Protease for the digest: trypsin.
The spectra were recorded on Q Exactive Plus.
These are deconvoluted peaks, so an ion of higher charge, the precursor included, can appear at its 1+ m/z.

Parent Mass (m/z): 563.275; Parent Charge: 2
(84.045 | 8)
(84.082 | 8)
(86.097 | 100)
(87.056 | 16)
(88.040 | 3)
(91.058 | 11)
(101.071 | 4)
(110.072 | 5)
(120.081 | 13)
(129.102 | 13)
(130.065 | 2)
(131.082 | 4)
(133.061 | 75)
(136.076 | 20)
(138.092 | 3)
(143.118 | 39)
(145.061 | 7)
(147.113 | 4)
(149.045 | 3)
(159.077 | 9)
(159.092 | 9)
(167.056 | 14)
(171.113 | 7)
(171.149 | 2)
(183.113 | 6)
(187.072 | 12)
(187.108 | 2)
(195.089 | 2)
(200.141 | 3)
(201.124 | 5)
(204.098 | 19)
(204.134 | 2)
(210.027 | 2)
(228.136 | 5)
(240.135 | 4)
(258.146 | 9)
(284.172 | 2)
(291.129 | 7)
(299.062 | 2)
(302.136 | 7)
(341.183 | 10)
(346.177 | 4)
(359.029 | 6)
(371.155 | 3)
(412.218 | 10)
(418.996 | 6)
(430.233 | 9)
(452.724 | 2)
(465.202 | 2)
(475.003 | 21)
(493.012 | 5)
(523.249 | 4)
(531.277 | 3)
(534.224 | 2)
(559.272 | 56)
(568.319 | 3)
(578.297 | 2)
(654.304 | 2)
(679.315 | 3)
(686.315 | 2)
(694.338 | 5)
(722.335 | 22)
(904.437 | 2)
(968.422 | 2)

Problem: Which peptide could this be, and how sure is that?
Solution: (cam)-ISTAEYLSAN (prob. 0.90)

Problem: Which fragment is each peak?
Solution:
| m/z | ion |
|---|---|
| 84.05 | Imm-E-H2O |
| 86.10 | Imm-L/I |
| 87.06 | Imm-N |
| 131.08 | internal SA-CO |
| 133.06 | y1 |
| 136.08 | Imm-Y |
| 143.12 | a1 |
| 159.08 | internal SA |
| 171.11 | b1 |
| 183.11 | internal LS-H2O |
| 187.07 | y2-NH3 |
| 201.12 | internal LS |
| 204.10 | y2 |
| 240.14 | b2-H2O |
| 258.15 | b2 |
| 291.13 | y3 |
| 302.14 | internal TAE |
| 341.18 | b3-H2O |
| 412.22 | b4-H2O |
| 430.23 | b4 |
| 465.20 | internal TAEY |
| 531.28 | a5 |
| 559.27 | b5 |
| 694.34 | a6 |
| 722.34 | b6 |
| 904.44 | b8-H2O |

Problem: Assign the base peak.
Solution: m/z 86.097 = Imm-L/I; the immonium ion of leucine or isoleucine.

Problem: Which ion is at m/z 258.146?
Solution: The peak at m/z 258.146 is the ion b2, which here means the first 2 residues (IS), charge 1+.

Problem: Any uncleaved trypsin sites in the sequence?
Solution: The peptide contains none.